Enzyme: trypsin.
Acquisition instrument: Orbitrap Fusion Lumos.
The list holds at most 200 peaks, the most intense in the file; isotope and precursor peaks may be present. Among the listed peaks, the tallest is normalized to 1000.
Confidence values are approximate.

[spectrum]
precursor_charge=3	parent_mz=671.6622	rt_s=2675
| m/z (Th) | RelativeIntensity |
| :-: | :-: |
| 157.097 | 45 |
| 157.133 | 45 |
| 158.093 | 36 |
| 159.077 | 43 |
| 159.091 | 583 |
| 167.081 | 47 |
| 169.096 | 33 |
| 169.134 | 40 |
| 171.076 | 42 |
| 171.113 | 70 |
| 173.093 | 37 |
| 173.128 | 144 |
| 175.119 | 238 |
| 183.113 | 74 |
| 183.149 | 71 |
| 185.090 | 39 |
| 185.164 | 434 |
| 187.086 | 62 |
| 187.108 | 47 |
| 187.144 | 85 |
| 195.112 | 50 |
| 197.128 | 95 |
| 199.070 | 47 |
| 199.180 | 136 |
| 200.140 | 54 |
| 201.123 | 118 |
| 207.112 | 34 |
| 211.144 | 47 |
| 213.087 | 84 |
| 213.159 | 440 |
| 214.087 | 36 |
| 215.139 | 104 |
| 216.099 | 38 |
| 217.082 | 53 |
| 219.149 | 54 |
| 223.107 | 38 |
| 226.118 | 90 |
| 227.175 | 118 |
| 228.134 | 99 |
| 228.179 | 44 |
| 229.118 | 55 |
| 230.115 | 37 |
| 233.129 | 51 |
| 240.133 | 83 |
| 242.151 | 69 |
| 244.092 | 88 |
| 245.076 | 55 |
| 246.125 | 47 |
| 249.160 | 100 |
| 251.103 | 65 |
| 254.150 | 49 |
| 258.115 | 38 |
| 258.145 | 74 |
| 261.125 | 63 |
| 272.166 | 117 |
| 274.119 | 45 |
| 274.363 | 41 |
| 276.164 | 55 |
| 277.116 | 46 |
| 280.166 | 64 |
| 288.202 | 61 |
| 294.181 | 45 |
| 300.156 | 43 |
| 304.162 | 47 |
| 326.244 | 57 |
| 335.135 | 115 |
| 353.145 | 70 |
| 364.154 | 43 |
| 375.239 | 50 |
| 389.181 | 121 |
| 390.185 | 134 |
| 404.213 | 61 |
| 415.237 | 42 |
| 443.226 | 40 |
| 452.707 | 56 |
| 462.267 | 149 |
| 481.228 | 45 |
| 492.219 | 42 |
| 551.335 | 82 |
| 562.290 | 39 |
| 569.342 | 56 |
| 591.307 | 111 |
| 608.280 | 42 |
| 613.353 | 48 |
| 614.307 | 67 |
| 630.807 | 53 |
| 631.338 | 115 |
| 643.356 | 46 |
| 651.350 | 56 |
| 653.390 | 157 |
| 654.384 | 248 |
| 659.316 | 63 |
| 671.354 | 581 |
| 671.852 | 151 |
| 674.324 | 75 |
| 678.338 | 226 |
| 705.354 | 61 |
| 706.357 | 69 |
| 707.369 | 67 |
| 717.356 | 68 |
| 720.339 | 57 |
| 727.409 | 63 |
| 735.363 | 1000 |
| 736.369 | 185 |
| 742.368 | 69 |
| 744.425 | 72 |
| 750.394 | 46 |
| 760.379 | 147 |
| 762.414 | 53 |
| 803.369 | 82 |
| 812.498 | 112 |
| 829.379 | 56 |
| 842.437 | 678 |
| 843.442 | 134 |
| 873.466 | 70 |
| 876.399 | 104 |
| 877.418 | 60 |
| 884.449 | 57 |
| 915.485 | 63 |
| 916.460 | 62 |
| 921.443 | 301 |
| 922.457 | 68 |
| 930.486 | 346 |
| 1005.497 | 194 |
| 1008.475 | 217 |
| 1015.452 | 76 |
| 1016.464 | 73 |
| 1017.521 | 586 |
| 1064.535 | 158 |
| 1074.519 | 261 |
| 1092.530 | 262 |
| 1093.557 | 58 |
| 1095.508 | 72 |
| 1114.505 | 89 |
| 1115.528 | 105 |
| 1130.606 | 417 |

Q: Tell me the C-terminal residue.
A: Arginine [R].

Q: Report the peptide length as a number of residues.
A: 18 residues long.

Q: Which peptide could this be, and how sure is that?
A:
  ALRLDTGN(+0.98)YSWGSESVTR [99%]

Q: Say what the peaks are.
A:
157.133	a2
158.093	y1-NH3
159.091	immonium W
175.119	y1
219.149	b4-NH3++
276.164	y2
375.239	y3
452.707	y8-NH3++
462.267	y4
551.335	b5-H2O
569.342	b5
591.307	y5
630.807	b11-H2O++
659.316	b12-H2O++
678.338	y6
717.356	y7-H2O
727.409	b7
735.363	y7
736.369	y7 13C
842.437	b8
843.442	b8 13C
921.443	y8
1005.497	b9
1008.475	y9
1064.535	a10
1074.519	b10-H2O
1092.530	b10

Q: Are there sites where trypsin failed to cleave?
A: 1, on the C-terminal side of R3.

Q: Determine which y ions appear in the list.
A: y1, y2, y3, y4, y5, y6, y7, y8 and y9.

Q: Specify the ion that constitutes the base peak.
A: That peak, m/z 735.363, is y7: the last 7 residues (GSESVTR), charge 1+.

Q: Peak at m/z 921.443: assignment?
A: m/z 921.443: y8, the last 8 residues (WGSESVTR), charge 1+.